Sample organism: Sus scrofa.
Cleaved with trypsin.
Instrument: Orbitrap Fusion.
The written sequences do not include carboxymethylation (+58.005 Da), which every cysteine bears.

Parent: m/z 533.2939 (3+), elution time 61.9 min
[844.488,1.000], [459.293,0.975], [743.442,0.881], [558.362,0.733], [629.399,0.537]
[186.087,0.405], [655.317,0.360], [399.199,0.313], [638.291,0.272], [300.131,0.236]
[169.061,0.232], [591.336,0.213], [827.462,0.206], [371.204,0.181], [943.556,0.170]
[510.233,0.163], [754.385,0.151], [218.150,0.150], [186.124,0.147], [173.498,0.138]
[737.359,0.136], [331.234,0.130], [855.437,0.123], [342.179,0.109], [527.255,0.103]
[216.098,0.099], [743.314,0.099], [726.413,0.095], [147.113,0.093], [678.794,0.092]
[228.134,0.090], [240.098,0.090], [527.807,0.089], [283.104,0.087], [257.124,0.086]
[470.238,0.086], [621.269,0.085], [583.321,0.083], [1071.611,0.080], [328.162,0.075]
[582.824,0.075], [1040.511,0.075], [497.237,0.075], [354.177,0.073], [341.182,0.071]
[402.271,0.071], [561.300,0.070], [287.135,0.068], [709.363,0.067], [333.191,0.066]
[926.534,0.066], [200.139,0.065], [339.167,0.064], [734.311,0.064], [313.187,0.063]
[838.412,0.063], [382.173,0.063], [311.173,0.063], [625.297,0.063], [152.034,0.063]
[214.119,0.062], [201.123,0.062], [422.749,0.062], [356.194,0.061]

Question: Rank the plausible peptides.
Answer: GQNVQQVTNAVGALAK (99%)

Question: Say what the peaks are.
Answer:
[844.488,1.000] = y9, [459.293,0.975] = y5, [743.442,0.881] = y8, [558.362,0.733] = y6, [629.399,0.537] = y7
[186.087,0.405] = b2, [655.317,0.360] = b6, [399.199,0.313] = b4, [638.291,0.272] = b6-17, [300.131,0.236] = b3
[169.061,0.232] = b2-17, [591.336,0.213] = y12-18^2, [827.462,0.206] = y9-17, [371.204,0.181] = a4, [943.556,0.170] = y10
[510.233,0.163] = b5-17, [754.385,0.151] = b7, [218.150,0.150] = y2, [186.124,0.147] = internal-NV-28, [173.498,0.138] = none
[737.359,0.136] = b7-17, [331.234,0.130] = y3, [855.437,0.123] = b8, [342.179,0.109] = internal-QNV, [527.255,0.103] = b5
[216.098,0.099] = internal-TN, [743.314,0.099] = none, [726.413,0.095] = y8-17, [147.113,0.093] = y1, [678.794,0.092] = none
[228.134,0.090] = internal-VQ, [240.098,0.090] = none, [527.807,0.089] = none, [283.104,0.087] = b3-17, [257.124,0.086] = internal-QQ
[470.238,0.086] = internal-QNVQ, [621.269,0.085] = none, [583.321,0.083] = none, [1071.611,0.080] = y11, [328.162,0.075] = none
[582.824,0.075] = none, [1040.511,0.075] = b10, [497.237,0.075] = none, [354.177,0.073] = none, [341.182,0.071] = none
[402.271,0.071] = y4, [561.300,0.070] = none, [287.135,0.068] = internal-TNA, [709.363,0.067] = none, [333.191,0.066] = none
[926.534,0.066] = y10-17, [200.139,0.065] = y2-18, [339.167,0.064] = none, [734.311,0.064] = none, [313.187,0.063] = internal-GALA
[838.412,0.063] = b8-17, [382.173,0.063] = b4-17, [311.173,0.063] = none, [625.297,0.063] = none, [152.034,0.063] = none
[214.119,0.062] = internal-NV, [201.123,0.062] = y2-17, [422.749,0.062] = y9^2, [356.194,0.061] = internal-VQQ

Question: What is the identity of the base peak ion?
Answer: For m/z 844.488, the assignment is y9: the last 9 residues (TNAVGALAK), charge 1+.

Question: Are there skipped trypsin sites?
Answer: Missed sites: 0.